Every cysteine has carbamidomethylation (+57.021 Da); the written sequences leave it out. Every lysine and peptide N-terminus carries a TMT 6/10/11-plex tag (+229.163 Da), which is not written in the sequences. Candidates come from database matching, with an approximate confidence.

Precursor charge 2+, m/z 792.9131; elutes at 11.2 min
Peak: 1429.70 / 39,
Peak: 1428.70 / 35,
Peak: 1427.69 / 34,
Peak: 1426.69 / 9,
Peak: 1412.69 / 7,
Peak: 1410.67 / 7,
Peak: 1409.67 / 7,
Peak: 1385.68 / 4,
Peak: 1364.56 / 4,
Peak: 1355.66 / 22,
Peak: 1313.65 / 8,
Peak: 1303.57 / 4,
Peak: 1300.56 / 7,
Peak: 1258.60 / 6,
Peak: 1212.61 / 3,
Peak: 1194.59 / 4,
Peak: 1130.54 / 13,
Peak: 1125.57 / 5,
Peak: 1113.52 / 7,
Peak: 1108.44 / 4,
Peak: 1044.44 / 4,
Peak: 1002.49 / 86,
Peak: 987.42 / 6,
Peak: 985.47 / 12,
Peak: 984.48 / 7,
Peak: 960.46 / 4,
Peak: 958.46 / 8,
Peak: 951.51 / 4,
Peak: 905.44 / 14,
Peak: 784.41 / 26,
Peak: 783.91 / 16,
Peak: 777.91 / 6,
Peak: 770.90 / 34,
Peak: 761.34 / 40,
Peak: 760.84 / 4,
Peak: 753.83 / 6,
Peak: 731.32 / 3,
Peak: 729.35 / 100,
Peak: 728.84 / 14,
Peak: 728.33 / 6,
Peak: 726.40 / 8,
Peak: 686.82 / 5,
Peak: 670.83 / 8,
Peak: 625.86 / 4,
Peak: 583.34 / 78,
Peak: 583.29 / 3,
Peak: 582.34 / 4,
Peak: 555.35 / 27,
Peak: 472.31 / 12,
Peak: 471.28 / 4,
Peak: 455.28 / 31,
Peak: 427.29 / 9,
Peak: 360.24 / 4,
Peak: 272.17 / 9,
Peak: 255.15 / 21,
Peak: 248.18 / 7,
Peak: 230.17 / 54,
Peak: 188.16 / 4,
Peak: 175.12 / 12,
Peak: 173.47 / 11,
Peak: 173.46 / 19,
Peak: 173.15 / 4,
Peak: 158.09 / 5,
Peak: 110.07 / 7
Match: PQQPPSSSSSTPR, 99%
Formula: C63[13C]4H110N19[15N]O24; Backbone bonds with an ion: 9 of 12; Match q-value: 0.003; From protein: Cytochrome oxidase c assembly-domain-containing protein (CTHT_0044980, G0S990); Protein positions: 4-16; Protein's organism: Chaetomium thermophilum; Order not fixed by the main ion series: P5-S7
Labelled peaks: y1 (175.12), y2 (272.17), y9 (905.44), y10 (1002.49), y11 (1130.54), y12 (1258.60), b2 (455.28), b3 (583.34), b7 (951.51), b9 (1125.57), b10 (1212.61), b11 (1313.65), y1-17 (158.09), y2-17 (255.15), y10-18 (984.48), y11-17 (1113.52), b10-18 (1194.59), a2 (427.29), a3 (555.35), prec-18(2+) (783.91), prec-17(2+) (784.41), intact tag (230.17)

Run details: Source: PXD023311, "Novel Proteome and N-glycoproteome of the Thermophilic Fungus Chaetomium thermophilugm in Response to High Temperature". Sample organism: Thermochaetoides thermophila. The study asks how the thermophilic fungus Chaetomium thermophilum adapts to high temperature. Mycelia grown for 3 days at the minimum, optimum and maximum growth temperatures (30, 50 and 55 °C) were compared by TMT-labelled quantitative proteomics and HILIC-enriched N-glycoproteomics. The proteins had been digested by trypsin. MS/MS on Q Exactive Plus, fragmentation by HCD.